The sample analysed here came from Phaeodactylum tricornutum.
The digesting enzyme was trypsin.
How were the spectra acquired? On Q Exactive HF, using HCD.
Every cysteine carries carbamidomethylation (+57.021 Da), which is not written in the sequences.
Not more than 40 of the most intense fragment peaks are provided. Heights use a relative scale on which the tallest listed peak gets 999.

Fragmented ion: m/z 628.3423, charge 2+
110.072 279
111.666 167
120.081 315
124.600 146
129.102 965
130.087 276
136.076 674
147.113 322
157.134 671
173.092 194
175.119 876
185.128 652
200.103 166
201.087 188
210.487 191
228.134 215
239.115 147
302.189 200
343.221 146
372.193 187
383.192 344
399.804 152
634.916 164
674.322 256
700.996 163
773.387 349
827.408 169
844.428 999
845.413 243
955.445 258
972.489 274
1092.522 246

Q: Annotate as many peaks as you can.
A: y1 175.119, y6 674.322, y7 773.387, y8 844.428, y9 972.489, b2 185.128, y8-NH3 827.408, a2 157.134, int QA 200.103, int VQ 228.134

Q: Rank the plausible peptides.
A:
- AIVQAVEQQGGR, 0.99

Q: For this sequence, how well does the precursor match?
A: Expected m/z 628.3413; deviation +1.6 ppm.